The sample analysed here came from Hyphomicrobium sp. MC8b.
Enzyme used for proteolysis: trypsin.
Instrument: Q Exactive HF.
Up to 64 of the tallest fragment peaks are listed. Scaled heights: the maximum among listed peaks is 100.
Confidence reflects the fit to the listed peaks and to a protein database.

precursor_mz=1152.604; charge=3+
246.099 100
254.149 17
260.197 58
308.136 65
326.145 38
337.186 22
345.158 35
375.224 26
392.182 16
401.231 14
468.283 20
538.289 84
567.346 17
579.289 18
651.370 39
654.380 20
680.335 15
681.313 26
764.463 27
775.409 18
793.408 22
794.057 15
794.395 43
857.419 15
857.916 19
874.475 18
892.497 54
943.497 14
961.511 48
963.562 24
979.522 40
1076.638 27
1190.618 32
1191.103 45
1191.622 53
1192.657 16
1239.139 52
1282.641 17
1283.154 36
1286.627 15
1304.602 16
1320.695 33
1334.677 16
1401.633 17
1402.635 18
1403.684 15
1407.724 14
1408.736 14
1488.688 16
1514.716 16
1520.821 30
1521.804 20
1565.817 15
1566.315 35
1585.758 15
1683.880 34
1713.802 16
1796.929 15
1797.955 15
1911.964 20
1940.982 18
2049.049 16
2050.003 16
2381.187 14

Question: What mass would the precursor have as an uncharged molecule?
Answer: From (m/z − 1.00728) × 3 we get 3454.790 Da.

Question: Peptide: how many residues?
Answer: Number of residues: 31.

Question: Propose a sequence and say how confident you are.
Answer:
- HSTPGVTLVSPPPHHDIYSIEDLAQLIYDLK | almost certain

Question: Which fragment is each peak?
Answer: 254.149 internal PGV | 260.197 y2 | 308.136 b3-H2O | 326.145 b3 | 375.224 y3 | 392.182 internal DIY | 468.283 internal PGVTL | 538.289 y4 | 567.346 internal PGVTLV | 579.289 b6 | 651.370 y5 | 680.335 b7 | 681.313 internal PPPHHD | 764.463 y6 | 775.409 b8-H2O | 874.475 b9-H2O | 892.497 b9 | 961.511 b10-H2O | 963.562 y8 | 979.522 b10 | 1076.638 y9 | 1190.618 y20 2+ | 1239.139 y21 2+ | 1282.641 b24 2+ | 1283.154 b24 2+ isotope | 1320.695 y11 | 1407.724 b14 | 1408.736 b14 isotope | 1520.821 y13 | 1565.817 y28 2+ | 1566.315 y28 2+ isotope | 1683.880 y14 | 2049.049 y17

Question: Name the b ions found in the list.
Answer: b3, b6, b7, b9, b10, b14 and b24.

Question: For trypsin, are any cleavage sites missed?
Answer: There are none.

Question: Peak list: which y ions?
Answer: y2, y3, y4, y5, y6, y8, y9, y11, y13, y14, y17, y20, y21 and y28.

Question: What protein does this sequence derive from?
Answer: Glutamate synthase [NADPH] large chain (SAMN04488557_0569, A0A1I7MWJ5, Hyphomicrobium facile), residues 1018 to 1048.